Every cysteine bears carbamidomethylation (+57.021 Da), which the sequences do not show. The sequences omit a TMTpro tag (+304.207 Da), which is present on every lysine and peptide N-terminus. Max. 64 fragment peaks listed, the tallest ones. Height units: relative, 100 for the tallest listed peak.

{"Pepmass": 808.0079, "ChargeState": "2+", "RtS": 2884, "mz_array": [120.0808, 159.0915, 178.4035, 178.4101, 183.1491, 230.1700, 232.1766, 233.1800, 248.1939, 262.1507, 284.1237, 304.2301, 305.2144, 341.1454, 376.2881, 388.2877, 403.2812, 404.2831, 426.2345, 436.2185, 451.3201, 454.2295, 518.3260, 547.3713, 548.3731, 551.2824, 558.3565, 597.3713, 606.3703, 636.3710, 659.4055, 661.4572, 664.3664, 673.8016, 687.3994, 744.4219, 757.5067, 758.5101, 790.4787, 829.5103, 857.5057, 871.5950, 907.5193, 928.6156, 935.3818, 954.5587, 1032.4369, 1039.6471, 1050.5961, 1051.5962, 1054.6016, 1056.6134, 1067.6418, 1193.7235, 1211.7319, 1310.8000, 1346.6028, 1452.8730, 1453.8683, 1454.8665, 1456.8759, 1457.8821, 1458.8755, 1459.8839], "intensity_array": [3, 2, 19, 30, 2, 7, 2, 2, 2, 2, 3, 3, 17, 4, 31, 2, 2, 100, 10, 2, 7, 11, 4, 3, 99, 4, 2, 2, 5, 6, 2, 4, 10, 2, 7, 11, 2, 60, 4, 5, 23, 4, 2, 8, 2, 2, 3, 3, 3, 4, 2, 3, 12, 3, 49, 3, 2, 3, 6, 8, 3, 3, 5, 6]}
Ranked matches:
  VPGEGLPLPK [0.99]
Mods: only the fixed ones | Formula: C63[13C]14H129N13[15N]4O19 | Matched intensity: 73% | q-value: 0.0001 | Protein: DnaJ homolog subfamily B member 1 (DNAJB1, P25685) | Organism: Homo sapiens | Neutral mass: 1614.001 Da
Assigned peaks: 451.3201 -> y1, 548.3731 -> y2, 661.4572 -> y3, 758.5101 -> y4, 871.5950 -> y5, 928.6156 -> y6, 1211.7319 -> y9, 606.3703 -> y9++, 404.2831 -> b1, 558.3565 -> b3, 687.3994 -> b4, 744.4219 -> b5, 857.5057 -> b6, 954.5587 -> b7, 1067.6418 -> b8, 1039.6471 -> y7-H2O, 1193.7235 -> y9-H2O, 376.2881 -> a1, 659.4055 -> a4, 829.5103 -> a6, 284.1237 -> int PGE, 341.1454 -> int PGEG, 454.2295 -> int PGEGL, 551.2824 -> int PGEGLP, 305.2144 -> intact tag

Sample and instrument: Source species: Homo sapiens. Digestion of the proteins employed trypsin. Data were collected with HCD fragmentation on Orbitrap Fusion Lumos.